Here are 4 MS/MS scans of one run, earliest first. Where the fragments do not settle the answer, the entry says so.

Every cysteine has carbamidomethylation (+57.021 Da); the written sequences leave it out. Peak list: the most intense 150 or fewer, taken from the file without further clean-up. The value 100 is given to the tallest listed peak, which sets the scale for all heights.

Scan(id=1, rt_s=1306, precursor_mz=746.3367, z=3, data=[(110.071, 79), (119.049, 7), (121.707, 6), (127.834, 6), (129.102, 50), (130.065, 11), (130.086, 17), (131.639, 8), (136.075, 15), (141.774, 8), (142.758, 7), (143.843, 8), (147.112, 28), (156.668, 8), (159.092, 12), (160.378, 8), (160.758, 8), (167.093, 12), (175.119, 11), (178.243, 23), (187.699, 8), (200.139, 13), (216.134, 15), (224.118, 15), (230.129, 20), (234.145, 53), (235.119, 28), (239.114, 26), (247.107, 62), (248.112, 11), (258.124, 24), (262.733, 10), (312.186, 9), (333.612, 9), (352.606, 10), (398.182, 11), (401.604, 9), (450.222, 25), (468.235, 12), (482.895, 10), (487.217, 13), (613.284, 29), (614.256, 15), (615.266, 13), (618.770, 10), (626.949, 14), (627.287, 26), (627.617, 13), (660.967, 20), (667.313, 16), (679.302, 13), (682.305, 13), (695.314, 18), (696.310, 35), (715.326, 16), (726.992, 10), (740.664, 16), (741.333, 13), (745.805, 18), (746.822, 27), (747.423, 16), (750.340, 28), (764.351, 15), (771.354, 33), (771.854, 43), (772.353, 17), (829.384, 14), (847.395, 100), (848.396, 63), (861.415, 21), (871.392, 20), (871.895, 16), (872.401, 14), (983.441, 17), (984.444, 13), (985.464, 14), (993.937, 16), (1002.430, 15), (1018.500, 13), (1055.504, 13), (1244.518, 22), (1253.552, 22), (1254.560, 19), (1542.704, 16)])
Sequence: WATHGE[Methyl]PSSTNAHPHYSESK, probability 85%
Calculated mass: 2235.9934 Da
Mass error: -2.3 ppm
Explained intensity: 60%
Marked peaks: imm H (110.071), y1-H2O (129.102), y1-NH3 (130.086), imm Y (136.075), y1 (147.112), imm W (159.092), y2-H2O (216.134), a2 (230.129), y2 (234.145), HP internal (235.119), TH internal (239.114), b2 (258.124), PHY internal (398.182), y4 (450.222), PSSTN internal (487.217), y5 (613.284), PHYSE internal (614.256), b12-NH3 2+ (618.770), y17 3+ (626.949), b12 2+ (627.287), y12 2+ (679.302), b6 (696.310), precursor-NH3 3+ (740.664), y6 (750.340), y14 2+ (771.354), y14 2+ isotope (771.854), y14 2+ 2nd isotope (772.353), y7-H2O (829.384), y7 (847.395), y7 isotope (848.396), y16 2+ (871.392), y16 2+ isotope (871.895), y16 2+ 2nd isotope (872.401), b18 2+ (1002.430), y9 (1055.504), b12 (1253.552), b12 isotope (1254.560)

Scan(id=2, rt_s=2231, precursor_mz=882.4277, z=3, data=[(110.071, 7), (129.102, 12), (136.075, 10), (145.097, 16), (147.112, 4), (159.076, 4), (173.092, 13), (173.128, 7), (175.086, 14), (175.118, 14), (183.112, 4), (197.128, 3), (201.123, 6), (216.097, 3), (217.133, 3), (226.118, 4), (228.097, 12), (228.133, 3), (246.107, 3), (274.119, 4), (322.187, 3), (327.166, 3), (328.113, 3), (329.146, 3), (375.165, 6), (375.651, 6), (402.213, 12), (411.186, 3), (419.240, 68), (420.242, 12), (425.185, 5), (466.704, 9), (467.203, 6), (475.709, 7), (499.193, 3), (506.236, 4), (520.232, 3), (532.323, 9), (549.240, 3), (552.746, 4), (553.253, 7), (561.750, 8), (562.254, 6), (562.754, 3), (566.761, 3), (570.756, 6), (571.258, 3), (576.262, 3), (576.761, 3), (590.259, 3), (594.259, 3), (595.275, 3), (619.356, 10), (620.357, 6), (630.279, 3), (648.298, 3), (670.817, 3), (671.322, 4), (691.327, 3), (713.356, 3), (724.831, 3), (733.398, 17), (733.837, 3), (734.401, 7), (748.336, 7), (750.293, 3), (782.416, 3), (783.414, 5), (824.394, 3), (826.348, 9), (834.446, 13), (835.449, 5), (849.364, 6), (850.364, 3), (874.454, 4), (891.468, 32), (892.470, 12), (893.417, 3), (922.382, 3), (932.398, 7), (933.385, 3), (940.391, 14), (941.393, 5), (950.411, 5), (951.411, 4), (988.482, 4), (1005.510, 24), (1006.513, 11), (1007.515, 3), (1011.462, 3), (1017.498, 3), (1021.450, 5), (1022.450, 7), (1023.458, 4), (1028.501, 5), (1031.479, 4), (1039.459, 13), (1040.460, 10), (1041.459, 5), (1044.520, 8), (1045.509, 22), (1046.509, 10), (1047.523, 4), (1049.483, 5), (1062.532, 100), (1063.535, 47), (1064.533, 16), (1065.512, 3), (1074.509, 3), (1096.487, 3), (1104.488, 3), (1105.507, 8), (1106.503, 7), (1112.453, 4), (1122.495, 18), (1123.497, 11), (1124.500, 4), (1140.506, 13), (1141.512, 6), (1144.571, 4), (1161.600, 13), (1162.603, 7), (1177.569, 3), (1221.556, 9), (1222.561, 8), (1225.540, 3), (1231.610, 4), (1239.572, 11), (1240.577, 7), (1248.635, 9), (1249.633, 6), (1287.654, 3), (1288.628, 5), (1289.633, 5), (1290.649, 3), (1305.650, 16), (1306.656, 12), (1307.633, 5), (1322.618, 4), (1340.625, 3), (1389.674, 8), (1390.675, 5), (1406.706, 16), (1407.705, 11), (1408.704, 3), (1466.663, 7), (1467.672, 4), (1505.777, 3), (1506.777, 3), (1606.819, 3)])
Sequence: TAW[Oxidation]AQDHNVTVTGSVGNGTNSLPFR, probability 75%
Marked peaks: imm H (110.071), a2 (145.097), TG internal (159.076), b2 (173.092), VT-CO internal (173.128), y1 (175.118), VT-H2O internal (183.112), VT internal (201.123), TN internal (216.097), TGS-H2O internal (228.097), TGS internal (246.107), AW[Oxidation] internal (274.119), y2 (322.187), b3 (375.165), y3-NH3 (402.213), y3 (419.240), y3 isotope (420.242), b9 2+ (520.232), y4 (532.323), b10-H2O 2+ (561.750), b10-H2O 2+ isotope (562.254), b10-H2O 2+ 2nd isotope (562.754), b10 2+ (570.756), b10 2+ isotope (571.258), y5 (619.356), y5 isotope (620.357), b12 2+ (670.817), b12 2+ isotope (671.322), y6 (733.398), b14-H2O 2+ (733.837), y6 isotope (734.401), b7 (826.348), y7 (834.446), y7 isotope (835.449), y8 (891.468), y8 isotope (892.470), b8-H2O (922.382), b8 (940.391), b8 isotope (941.393), y9-NH3 (988.482), y9 (1005.510), y9 isotope (1006.513), y9 2nd isotope (1007.515), a9 (1011.462), b9-H2O (1021.450), b9 (1039.459), b9 isotope (1040.460), b9 2nd isotope (1041.459), y10-H2O (1044.520), y10-NH3 (1045.509), y10-NH3 isotope (1046.509), y10 (1062.532), y10 isotope (1063.535), y10 2nd isotope (1064.533), b22-NH3 2+ (1105.507), b10-H2O (1122.495), b10-H2O isotope (1123.497), b10-H2O 2nd isotope (1124.500), b10 (1140.506), b10 isotope (1141.512), y11-NH3 (1144.571), y11 (1161.600), y11 isotope (1162.603), b11-H2O (1221.556), b11-H2O isotope (1222.561), y12-NH3 (1231.610), b11 (1239.572), b11 isotope (1240.577), y12 (1248.635), y12 isotope (1249.633), y13-H2O (1287.654), y13-NH3 (1288.628), y13-NH3 isotope (1289.633), y13 (1305.650), y13 isotope (1306.656), b12-H2O (1322.618), b12 (1340.625), y14-NH3 (1389.674), y14-NH3 isotope (1390.675), y14 (1406.706), y14 isotope (1407.705), y14 2nd isotope (1408.704), b14-H2O (1466.663), b14-H2O isotope (1467.672), y15 (1505.777), y15 isotope (1506.777), y16 (1606.819)

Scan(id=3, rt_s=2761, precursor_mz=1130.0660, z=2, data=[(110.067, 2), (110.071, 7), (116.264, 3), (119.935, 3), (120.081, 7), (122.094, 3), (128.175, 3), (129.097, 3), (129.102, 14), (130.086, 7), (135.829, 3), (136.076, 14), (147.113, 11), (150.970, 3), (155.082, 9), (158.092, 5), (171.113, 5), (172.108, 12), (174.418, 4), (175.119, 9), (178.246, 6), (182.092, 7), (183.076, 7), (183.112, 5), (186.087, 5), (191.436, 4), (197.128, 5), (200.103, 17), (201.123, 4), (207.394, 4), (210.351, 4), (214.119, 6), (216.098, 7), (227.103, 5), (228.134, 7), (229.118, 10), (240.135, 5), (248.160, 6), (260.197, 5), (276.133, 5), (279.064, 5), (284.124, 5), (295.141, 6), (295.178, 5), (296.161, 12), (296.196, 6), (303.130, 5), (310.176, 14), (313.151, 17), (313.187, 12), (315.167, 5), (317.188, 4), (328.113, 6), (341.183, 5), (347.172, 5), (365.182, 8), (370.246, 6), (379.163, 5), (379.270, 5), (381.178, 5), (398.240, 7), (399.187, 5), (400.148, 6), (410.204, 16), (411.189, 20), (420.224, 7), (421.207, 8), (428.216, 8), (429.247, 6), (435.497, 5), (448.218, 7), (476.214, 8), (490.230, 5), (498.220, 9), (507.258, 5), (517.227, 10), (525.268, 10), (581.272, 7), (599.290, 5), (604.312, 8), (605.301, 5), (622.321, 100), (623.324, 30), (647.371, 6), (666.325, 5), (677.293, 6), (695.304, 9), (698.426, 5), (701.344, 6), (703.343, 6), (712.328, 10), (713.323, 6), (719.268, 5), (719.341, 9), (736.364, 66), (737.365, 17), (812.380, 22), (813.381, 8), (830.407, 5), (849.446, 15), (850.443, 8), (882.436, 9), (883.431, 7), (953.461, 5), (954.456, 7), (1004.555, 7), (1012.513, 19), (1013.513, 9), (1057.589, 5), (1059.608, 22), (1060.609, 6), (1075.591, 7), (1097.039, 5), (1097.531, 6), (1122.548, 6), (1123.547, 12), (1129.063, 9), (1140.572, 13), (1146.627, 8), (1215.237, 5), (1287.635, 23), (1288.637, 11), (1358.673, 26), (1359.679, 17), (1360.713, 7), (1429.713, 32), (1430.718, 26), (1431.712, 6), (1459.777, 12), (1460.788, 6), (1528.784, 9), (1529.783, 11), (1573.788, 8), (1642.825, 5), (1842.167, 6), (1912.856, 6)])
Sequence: QALDSTNVAAFQYINPSQYK with an M+1 precursor, probability 90%
Calculated mass: 2257.1015 Da
Explained intensity: 67%
Marked peaks: imm F (120.081), y1-H2O (129.102), y1-NH3 (130.086), imm Y (136.076), y1 (147.113), VA internal (171.113), a2 (172.108), b2-H2O (182.092), b2-NH3 (183.076), b2 (200.103), LD-CO internal (201.123), NV internal (214.119), TN internal (216.098), IN internal (228.134), LD internal (229.118), FQ internal (276.133), PSQ-H2O internal (295.141), b3-H2O (295.178), b3-NH3 (296.161), STN internal (303.130), y2 (310.176), PSQ internal (313.151), b3 (313.187), TNV internal (315.167), AFQ internal (347.172), SQY internal (379.163), b4-H2O (410.204), b4-NH3 (411.189), y3-H2O (420.224), y3-NH3 (421.207), b4 (428.216), PSQY internal (476.214), b5-NH3 (498.220), y4-H2O (507.258), y4 (525.268), y5-H2O (604.312), y5 (622.321), y5 isotope (623.324), b7-H2O (712.328), y6-NH3 (719.341), y6 (736.364), y6 isotope (737.365), b8-NH3 (812.380), b8-NH3 isotope (813.381), y7 (849.446), y7 isotope (850.443), b9-H2O (882.436), b9-H2O isotope (883.431), b10-H2O (953.461), b10-NH3 (954.456), y8 (1012.513), y8 isotope (1013.513), y9-H2O (1122.548), y9-NH3 (1123.547), y9 (1140.572), y10 (1287.635), y10 isotope (1288.637), y11 (1358.673), y11 isotope (1359.679), y12 (1429.713), y12 isotope (1430.718), y12 2nd isotope (1431.712), y13 (1528.784), y13 isotope (1529.783), y14 (1642.825)

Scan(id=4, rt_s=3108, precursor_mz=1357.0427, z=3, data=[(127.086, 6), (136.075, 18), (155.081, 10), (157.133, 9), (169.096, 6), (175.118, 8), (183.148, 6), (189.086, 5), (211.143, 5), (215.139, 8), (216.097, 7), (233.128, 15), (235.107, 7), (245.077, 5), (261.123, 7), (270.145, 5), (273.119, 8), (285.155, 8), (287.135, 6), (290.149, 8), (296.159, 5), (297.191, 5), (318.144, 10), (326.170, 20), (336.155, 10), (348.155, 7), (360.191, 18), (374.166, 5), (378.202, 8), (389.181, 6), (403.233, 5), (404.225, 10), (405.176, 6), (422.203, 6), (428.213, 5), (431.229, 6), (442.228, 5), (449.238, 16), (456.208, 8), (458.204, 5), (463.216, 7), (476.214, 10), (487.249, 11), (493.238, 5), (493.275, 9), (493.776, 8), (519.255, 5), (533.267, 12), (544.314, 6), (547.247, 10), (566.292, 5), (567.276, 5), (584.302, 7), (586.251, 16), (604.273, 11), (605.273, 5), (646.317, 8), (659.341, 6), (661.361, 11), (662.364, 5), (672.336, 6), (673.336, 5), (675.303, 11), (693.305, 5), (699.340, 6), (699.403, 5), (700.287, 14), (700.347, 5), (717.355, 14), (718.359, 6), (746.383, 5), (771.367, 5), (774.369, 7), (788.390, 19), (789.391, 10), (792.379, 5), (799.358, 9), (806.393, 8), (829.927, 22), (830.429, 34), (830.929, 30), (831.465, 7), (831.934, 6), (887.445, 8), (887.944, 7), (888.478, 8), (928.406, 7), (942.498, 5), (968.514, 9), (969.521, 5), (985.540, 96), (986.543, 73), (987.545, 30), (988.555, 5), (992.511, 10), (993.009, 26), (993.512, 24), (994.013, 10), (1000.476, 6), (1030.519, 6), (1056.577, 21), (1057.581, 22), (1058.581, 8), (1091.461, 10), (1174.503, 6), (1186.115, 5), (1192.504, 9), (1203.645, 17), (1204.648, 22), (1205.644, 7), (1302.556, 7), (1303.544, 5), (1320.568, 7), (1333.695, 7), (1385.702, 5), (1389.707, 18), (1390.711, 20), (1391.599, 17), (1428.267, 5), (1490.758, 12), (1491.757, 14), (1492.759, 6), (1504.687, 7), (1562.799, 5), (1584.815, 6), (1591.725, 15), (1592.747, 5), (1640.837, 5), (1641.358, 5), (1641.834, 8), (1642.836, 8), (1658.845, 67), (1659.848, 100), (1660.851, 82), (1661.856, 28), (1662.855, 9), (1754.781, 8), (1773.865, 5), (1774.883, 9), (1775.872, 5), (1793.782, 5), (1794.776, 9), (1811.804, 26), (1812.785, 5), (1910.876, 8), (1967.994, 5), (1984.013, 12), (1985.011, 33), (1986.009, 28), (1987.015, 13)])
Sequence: AIGPYSQAIEANGLVITSGQLPIDPATGEFAPGGIKEQTR with an M+2 precursor, probability 80%; or AIGPYSQAIEAN[Deamidated]GLVITSGQLPIDPATGEFAPGGIKEQTR with an M+1 precursor, probability 5%
The 1 Da shift has two readings: isotope or deamidation.
Marked peaks (first sequence): imm Y (136.075), a2 (157.133), y1 (175.118), PAT internal (270.145), SGQ internal (273.119), NGL internal (285.155), SQA internal (287.135), GPY internal (318.144), PID internal (326.170), PYS internal (348.155), TSGQ internal (374.166), y3 (404.225), GPYS internal (405.176), IEAN internal (428.213), IGPY internal (431.229), QAIE internal (442.228), PATGE internal (456.208), PYSQ internal (476.214), KEQT internal (487.249), y9 2+ (493.275), y9 2+ isotope (493.776), y4 (533.267), PYSQA internal (547.247), y5 (661.361), y5 isotope (662.364), b7-H2O (699.340), b7-H2O isotope (700.347), b7 (717.355), b7 isotope (718.359), b8-NH3 (771.367), b8 (788.390), b8 isotope (789.391), y16 2+ (829.927), y16 2+ isotope (830.429), y16 2+ 2nd isotope (830.929), y7 (831.465), y17 2+ (887.445), y17 2+ isotope (887.944), y9-NH3 (968.514), y9-NH3 isotope (969.521), y9 (985.540), y9 isotope (986.543), y9 2nd isotope (987.545), y9 3rd isotope (988.555), y19 2+ (992.511), y19 2+ isotope (993.009), y19 2+ 2nd isotope (993.512), y19 2+ 3rd isotope (994.013), b10 (1030.519), y10 (1056.577), y10 isotope (1057.581), y10 2nd isotope (1058.581), y11 (1203.645), y11 isotope (1204.648), y11 2nd isotope (1205.644), b14 (1385.702), y13 (1389.707), y13 isotope (1390.711), y14 (1490.758), y14 isotope (1491.757), y14 2nd isotope (1492.759), y16-H2O (1640.837), y16-H2O isotope (1641.834), y16-H2O 2nd isotope (1642.836), y16 (1658.845), y16 isotope (1659.848), y16 2nd isotope (1660.851), y16 3rd isotope (1661.856), y17 (1773.865), y17 isotope (1774.883), y17 2nd isotope (1775.872), y19 (1984.013), y19 isotope (1985.011), y19 2nd isotope (1986.009), y19 3rd isotope (1987.015)

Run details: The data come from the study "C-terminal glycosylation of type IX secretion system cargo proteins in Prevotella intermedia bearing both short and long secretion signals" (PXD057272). Species: Prevotella intermedia ATCC 25611 = DSM 20706. The study characterises C-terminal glycosylation and signal cleavage of type IX secretion system cargo proteins in Prevotella intermedia, which carry short or long C-terminal signal domains. Membrane and outer membrane vesicle fractions were partially deglycosylated, separated by SDS-PAGE into gel segments and analysed by LC-MS/MS; culture fluid proteins below 10 kDa were analysed to locate cleavage sites. Digestion was done with trypsin. Instrument used: Orbitrap Fusion Lumos.